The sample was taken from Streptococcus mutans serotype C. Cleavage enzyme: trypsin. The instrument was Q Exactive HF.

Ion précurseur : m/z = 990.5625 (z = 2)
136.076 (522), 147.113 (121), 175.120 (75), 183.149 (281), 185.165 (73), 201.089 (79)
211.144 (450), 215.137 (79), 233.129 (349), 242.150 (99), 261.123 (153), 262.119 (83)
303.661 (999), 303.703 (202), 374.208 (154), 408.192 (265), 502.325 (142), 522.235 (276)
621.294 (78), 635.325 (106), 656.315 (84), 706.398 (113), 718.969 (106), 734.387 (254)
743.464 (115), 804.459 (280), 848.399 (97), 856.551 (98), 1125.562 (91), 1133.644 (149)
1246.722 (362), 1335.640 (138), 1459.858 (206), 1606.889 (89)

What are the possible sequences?
1) LPYFNVLNYIQIELIK (very high)

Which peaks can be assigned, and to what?
147.113 y1, 502.325 y4, 743.464 y6, 856.551 y7, 1133.644 y9, 1246.722 y10, 1459.858 y12, 211.144 b2, 374.208 b3, 635.325 b5, 734.387 b6, 183.149 a2, 706.398 a6, 233.129 internal PY-CO, 242.150 internal IQ, 261.123 internal PY, 262.119 internal FN, 408.192 internal PYF, 522.235 internal PYFN, 136.076 immonium Y

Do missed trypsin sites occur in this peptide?
No missed cleavages.

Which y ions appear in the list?
y1, y4, y6, y7, y9, y10 and y12.